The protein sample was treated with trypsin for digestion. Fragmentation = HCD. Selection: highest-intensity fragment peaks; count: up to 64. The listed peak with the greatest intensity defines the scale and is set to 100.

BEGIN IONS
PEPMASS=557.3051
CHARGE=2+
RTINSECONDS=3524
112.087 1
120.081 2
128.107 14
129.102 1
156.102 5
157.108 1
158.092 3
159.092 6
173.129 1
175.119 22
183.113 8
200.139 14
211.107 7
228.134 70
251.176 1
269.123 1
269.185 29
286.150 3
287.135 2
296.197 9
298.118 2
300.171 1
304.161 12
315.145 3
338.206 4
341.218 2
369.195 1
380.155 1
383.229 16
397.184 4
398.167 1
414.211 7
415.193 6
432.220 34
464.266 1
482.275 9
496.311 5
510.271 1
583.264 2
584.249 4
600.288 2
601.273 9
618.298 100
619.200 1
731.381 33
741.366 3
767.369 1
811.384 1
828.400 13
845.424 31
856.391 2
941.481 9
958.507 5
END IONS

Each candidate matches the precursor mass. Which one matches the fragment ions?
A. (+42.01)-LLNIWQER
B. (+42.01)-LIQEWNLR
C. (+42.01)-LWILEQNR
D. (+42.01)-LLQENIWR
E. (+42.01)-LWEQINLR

Best fit: A
Count of matched b and y ions: 11 for A, 5 for B, 3 for C, 5 for D and 3 for E.

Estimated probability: 99%
Peak labels: Imm-R-NH3 112.087 | a1 128.107 | b1 156.102 | y1-H2O 157.108 | y1-NH3 158.092 | Imm-W 159.092 | y1 175.119 | internal LN-CO 200.139 | internal LN 228.134 | b2-H2O 251.176 | b2 269.185 | y2-H2O 286.150 | y2-NH3 287.135 | internal IW 300.171 | y2 304.161 | internal WQ 315.145 | internal LNI 341.218 | b3 383.229 | y3-H2O 414.211 | y3-NH3 415.193 | y3 432.220 | b4 496.311 | y4-H2O 600.288 | y4-NH3 601.273 | y4 618.298 | y5 731.381 | y6-NH3 828.400 | y6 845.424 | y7-NH3 941.481 | y7 958.507